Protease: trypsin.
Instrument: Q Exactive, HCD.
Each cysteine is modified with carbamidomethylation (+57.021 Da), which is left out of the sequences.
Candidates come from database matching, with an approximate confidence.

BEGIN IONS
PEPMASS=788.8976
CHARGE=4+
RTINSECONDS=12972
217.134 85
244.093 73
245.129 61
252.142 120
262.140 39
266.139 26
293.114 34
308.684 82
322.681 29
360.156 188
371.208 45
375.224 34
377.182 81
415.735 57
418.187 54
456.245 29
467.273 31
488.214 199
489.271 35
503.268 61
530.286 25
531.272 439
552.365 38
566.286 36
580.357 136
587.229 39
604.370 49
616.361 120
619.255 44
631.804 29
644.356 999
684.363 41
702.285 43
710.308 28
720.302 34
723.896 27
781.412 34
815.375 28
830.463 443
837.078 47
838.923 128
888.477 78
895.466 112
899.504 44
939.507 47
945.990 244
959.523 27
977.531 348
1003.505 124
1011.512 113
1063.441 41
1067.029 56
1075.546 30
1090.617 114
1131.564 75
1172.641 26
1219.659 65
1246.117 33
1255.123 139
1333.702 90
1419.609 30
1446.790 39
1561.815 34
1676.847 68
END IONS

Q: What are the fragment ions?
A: 644.356 b_5, 830.463 y_7, 531.272 b_4, 977.531 y_8, 945.990 y_16++, 488.214 PFDQ internal, 360.156 PFD internal, 1255.123 y_21++, 580.357 b_5-CH4SO, 838.923 y_14++, 1003.505 b_8, 616.361 a_5, 1090.617 y_9, 1011.512 y_17++, 895.466 y_15++, 1333.702 y_11, 217.134 PF-CO internal, 888.477 b_7, 1131.564 b_9, 244.093 DQ internal, 1676.847 y_14, 1219.659 y_10, 245.129 PF internal, 415.735 y_7++, 1067.029 y_18-NH3++, 418.187 b_3, 604.370 y_5, 837.078 y_21+++, 939.507 b_8-CH4SO, 371.208 b_6++, 619.255 PFDQM internal, 1446.790 y_12, 262.140 y_2, 566.286 b_9++, 489.271 y_8++, 720.302 PFDQMT internal, 781.412 y_13++, 1561.815 y_13, 375.224 y_3, 1246.117 y_21-H2O++, 467.273 b_4-CH4SO, 1075.546 y_18++, 322.681 b_5++, 631.804 b_10++, 456.245 PETK internal, 959.523 y_8-H2O, 723.896 y_12++, 266.139 b_4++

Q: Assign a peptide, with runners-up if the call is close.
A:
1. M[Oxidation]RNIIPFDQMTIDDLNEIFPETKLDK 99%

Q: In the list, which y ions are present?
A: y2, y3, y5, y7, y8, y9, y10, y11, y12, y13, y14, y15, y16, y17, y18 and y21.

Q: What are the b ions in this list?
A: b3, b4, b5, b6, b7, b8, b9 and b10.

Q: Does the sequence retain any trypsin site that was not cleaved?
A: 2; cleavage was missed after R2 and K23.

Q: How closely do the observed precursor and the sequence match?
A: Calculated m/z: 788.8965; error: +1.4 ppm.